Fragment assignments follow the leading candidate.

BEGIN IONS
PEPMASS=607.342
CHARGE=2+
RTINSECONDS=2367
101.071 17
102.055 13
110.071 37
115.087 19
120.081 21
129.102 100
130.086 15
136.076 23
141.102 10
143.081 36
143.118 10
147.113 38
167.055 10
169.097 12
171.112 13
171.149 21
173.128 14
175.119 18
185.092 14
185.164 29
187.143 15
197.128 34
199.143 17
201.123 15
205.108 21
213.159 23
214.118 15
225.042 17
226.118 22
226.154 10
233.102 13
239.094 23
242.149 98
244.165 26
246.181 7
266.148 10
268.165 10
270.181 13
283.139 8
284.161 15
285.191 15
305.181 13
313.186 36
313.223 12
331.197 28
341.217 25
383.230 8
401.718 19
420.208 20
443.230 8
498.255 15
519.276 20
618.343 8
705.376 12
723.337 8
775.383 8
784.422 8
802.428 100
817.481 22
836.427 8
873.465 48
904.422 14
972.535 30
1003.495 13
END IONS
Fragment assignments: {"y1 +K": 147.11, "y3 +SA": 305.18, "y4 +N[+0.9840]": 420.21, "y5 +V": 519.28, "y6 +V": 618.34, "y7 +S": 705.38, "y8 +P": 802.43, "y8^2+": 401.72, "y9 +A": 873.47, "y10 +V": 972.54, "b2 +AA": 143.08, "b3 +V": 242.15, "b4 +V": 341.22, "y1-H2O": 129.10, "y1-NH3": 130.09, "y2-NH3": 201.12, "y8-H2O": 784.42, "a2": 115.09, "a4": 313.22, "internal PSV-H2O": 266.15, "internal VAP": 268.17, "internal AVV": 270.18, "internal PSV": 284.16, "internal PSVV": 383.23, "internal PSVVN[+0.9840]": 498.26}
Proposed sequence: AAVVAPSVVN[+0.9840]SAK - confident, 99%
Modifications: deamidation on N10 | Formula: C53H92N14O18 | Matched intensity: 51% | Observed mass: 1212.669 Da | Stretches of unproven order: S11-A12

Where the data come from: Derived from Drosophila melanogaster. Proteins were subjected to digestion with trypsin. Setup: Q Exactive, HCD.